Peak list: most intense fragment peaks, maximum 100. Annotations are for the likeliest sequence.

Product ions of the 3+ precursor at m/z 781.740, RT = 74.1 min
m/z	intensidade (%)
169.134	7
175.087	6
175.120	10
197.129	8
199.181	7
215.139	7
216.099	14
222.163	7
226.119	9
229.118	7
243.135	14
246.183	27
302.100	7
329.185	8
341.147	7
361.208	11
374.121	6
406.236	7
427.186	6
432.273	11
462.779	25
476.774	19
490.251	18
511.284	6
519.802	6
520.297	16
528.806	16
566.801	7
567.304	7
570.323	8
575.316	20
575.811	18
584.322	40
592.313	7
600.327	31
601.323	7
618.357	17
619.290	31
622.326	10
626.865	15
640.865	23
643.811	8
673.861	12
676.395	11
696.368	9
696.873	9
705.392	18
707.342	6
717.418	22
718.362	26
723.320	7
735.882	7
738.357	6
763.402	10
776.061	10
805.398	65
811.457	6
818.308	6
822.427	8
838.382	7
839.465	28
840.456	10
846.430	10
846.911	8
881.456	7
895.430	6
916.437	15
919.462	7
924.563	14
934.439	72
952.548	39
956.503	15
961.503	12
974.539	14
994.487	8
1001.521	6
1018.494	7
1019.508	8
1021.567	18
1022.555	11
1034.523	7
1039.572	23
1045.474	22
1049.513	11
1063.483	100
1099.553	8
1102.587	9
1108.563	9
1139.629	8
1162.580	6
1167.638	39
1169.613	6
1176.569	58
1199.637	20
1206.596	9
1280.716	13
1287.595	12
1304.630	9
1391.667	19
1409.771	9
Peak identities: 246.18 y2, 361.21 y3, 490.25 y4, 619.29 y5, 718.36 y6, 805.40 y7, 934.44 y8, 1063.48 y9, 1176.57 y10, 1304.63 y11, 1391.67 y12, 1034.52 y17^2, 432.27 b3, 676.40 b5, 839.47 b6, 952.55 b7, 476.77 b7^2, 1039.57 b8, 520.30 b8^2, 1167.64 b9, 584.32 b9^2, 1280.72 b10, 640.87 b10^2, 1409.77 b11, 705.39 b11^2, 1049.51 b17^2, 916.44 y8-18, 1045.47 y9-18, 1287.60 y11-17, 643.81 y11-18^2, 1099.55 y18-17^2, 822.43 b6-17, 1021.57 b8-18, 1022.56 b8-17, 511.28 b8-18^2, 575.32 b9-18^2, 575.81 b9-17^2, 696.37 b11-18^2, 696.87 b11-17^2, 776.06 precursor-17^3, 215.14 int LE-28, 216.10 int SQ, 229.12 int VE, 243.14 int LE, 329.19 int LSQ, 374.12 int EED
Assignment: KFRPFYLSQLEESVEEDVK 99%
PTMs: none
Theoretical neutral mass: 2342.1794 Da
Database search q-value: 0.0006
From protein: Receptor-interacting serine/threonine-protein kinase 1 (RIPK1, Q13546)
Location: 284-302
Taxon: Homo sapiens
Cleavage: one end was not made by the enzyme

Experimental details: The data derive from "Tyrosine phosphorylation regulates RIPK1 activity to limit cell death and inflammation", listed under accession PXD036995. Biological source: Homo sapiens. Experimental condition: strain: HEK293T; material: cells; genotype: overexpression of Flag-tagged human RIPK1; treatment: anti-Flag pull-down of Flag-RIPK1; extract: anti-Flag immunoprecipitate, in-gel tryptic digest. Proteins were digested with trypsin. MS2 spectra: HCD, acquired on Orbitrap Fusion.